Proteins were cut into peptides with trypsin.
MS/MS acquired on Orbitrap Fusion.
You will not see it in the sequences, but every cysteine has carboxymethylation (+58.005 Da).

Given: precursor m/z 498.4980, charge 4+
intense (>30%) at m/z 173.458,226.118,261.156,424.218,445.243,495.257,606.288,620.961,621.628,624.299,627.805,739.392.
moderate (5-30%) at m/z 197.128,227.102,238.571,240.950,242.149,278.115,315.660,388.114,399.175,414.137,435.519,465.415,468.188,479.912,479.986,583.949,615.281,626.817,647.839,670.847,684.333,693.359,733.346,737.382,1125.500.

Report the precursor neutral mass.
A neutral mass of 1989.963 Da follows from (m/z − 1.00728) × 4.

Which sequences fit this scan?
LQFHNVKPECLEAYNK
P(correct): 0.99

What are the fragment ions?
227.102,PE internal
242.149,b2
261.156,y2
278.115,YN internal
388.114,PEC internal
399.175,FHN internal
424.218,y3
495.257,y4
583.949,y14^3
606.288,y5-18
624.299,y5
627.805,b10^2
684.333,b11^2
733.346,y12^2
737.382,y6
739.392,b6

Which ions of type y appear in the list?
y2, y3, y4, y5, y6, y12 and y14.

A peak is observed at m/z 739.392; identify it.
Ion: b6. m/z: 739.392. Corresponds to the first 6 residues (LQFHNV), charge 1+.